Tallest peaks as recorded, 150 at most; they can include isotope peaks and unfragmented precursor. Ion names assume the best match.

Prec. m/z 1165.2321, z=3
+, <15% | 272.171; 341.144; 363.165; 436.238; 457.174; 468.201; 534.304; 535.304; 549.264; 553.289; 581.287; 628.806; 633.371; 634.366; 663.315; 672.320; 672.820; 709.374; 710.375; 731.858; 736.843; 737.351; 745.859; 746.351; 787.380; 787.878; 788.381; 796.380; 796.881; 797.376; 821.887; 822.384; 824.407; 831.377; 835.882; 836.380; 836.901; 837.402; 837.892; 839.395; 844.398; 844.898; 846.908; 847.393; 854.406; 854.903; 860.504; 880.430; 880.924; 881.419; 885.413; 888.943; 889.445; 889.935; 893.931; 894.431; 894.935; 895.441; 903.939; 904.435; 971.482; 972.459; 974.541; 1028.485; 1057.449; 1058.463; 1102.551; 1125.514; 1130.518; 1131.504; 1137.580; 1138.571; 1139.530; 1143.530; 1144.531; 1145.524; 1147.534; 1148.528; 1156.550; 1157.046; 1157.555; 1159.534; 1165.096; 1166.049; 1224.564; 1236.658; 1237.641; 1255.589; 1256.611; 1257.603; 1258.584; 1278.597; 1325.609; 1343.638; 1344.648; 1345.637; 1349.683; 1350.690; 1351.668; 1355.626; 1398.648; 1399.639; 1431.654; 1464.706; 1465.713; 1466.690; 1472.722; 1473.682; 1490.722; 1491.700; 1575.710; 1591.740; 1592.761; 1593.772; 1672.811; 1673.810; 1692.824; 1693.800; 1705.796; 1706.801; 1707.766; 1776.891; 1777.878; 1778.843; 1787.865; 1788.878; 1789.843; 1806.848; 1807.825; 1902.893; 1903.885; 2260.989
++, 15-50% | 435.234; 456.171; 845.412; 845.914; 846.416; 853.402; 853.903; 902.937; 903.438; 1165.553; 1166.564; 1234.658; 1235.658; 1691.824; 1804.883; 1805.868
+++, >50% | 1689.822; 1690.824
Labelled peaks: y2 +PR at 272.171, y3 +Y at 435.234, y4 +V at 534.304, y5 +V at 633.371, y7 +NL at 860.504, y8 +N at 974.541, y10 +PY at 1234.658, y11 +D at 1349.683, y12 +D at 1464.706, y13 +Q at 1592.761, y14 +P at 1689.822, y14++ at 845.412, b4 at 468.201, b5 +L at 581.287, b6 +K at 709.374, b7 +D at 824.407, b8 +F at 971.482, b9 +G at 1028.485, b10 +D at 1143.530, b11 +L at 1256.611, b11++ at 628.806, b12 +S at 1343.638, b12++ at 672.320, b13 +F at 1490.722, b13++ at 745.859, b14 +T at 1591.740, b14++ at 796.380, b15 +N at 1705.796, b15++ at 853.402, b16 +V at 1804.883, b16++ at 902.937, b20++ at 1130.518, y14-NH3 at 1672.811, y14-NH3++ at 836.901, b10-H2O at 1125.514, b12-H2O++ at 663.315, b13-NH3 at 1473.682, b13-H2O++ at 736.843, b14-H2O++ at 787.380, b14-NH3++ at 787.878, b15-H2O++ at 844.398, b16-H2O++ at 893.931, b16-NH3++ at 894.431, a5 at 553.289, internal PQD at 341.144, internal FTN at 363.165, internal PQDD at 456.171, y3 13C at 436.238, internal PQDD 13C at 457.174, y4 13C at 535.304, b12++ 13C at 672.820, b6 13C at 710.375, b13-H2O++ 13C at 737.351, b14-NH3++ 13C at 788.381, b14++ 13C at 796.881, b14++ 13C2 at 797.376, y14-NH3++ 13C at 837.402, b15-H2O++ 13C at 844.898, y14++ 13C at 845.914, y14++ 13C2 at 846.416, b15++ 13C at 853.903, b15++ 13C2 at 854.406, b15++ 13C3 at 854.903, b16-NH3++ 13C at 894.935, b16-NH3++ 13C2 at 895.441, b16++ 13C at 903.438, b16++ 13C2 at 903.939, b16++ 13C3 at 904.435, b10 13C at 1144.531, y10 13C at 1235.658, y10 13C2 at 1236.658, b12 13C at 1344.648, y11 13C at 1350.690, y12 13C at 1465.713, y13 13C at 1593.772, y14-NH3 13C at 1673.810, y14 13C at 1690.824, y14 13C2 at 1691.824, y14 13C3 at 1692.824, b15 13C at 1706.801
First choice: LGC[Carbamidomethyl]HLKDFGDLSFTNVPQDDPYNNLVVYPR
Chance of being right: 0.99
Formula: C157H233N41O48S; Bond coverage: 23 of 29; Taxon: Mus musculus; Observed mass: 3492.674 Da; Order not shown by the fragments: L1-H4, P21-Y22, N24-L25, P29-R30

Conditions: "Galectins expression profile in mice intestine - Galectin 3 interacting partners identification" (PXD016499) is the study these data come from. Sample organism: Mus musculus. Experimental condition: strain: C57BL/6; material: jejunum enterocytes. Protease used: trypsin. The fragmentation method was HCD.